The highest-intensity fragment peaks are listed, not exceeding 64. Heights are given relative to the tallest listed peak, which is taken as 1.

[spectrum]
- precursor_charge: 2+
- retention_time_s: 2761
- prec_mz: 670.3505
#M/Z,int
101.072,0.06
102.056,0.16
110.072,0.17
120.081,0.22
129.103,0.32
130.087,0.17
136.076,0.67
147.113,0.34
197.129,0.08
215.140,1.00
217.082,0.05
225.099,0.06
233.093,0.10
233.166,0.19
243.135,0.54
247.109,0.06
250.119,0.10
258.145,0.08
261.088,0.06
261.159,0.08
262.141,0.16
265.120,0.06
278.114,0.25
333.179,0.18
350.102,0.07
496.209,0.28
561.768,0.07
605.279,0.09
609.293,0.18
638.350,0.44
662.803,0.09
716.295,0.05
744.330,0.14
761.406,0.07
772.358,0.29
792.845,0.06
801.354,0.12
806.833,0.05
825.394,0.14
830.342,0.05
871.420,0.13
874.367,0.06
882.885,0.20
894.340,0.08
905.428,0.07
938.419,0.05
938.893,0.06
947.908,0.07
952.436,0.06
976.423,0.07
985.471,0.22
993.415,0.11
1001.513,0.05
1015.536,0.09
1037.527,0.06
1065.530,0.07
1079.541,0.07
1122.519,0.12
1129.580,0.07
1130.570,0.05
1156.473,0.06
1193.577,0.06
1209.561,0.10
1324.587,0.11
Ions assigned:
147.113 y1
1079.541 y8
261.159 b2
952.436 b7
1065.530 b8
1193.577 b9
129.103 y1-H2O
130.087 y1-NH3
258.145 y2-NH3
1015.536 y8-CH4SO
1129.580 b9-CH4SO
233.166 a2
1037.527 a8
638.350 precursor-CH4SO^2
101.072 immonium Q
120.081 immonium F
Proposed peptide: FLSDRWM[Oxidation]LQK
Conf.: 90%
Alternatives: none close
Chemical formula: C61H94N16O16S | Calculated monoisotopic mass: 1338.6754 Da | Explained intensity: 25% | Organism: Homo sapiens | Order taken from the database: F1-L2, S3-M7

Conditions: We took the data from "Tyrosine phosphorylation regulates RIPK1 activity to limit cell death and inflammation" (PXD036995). Species sampled: Homo sapiens. The study asks how tyrosine phosphorylation of RIPK1 regulates TNF-induced cell death and inflammation. For the proteomics part, Flag-tagged human RIPK1 was overexpressed in HEK293T cells and immunoprecipitated to identify associated proteins, including candidate kinases, by LC-MS/MS of excised gel bands. Sample details: strain: HEK293T; material: cells; genotype: overexpression of Flag-tagged human RIPK1; treatment: anti-Flag pull-down of Flag-RIPK1; extract: anti-Flag immunoprecipitate, in-gel tryptic digest. Enzyme: trypsin. The mass spectrometer used was Orbitrap Fusion, with HCD as the fragmentation method.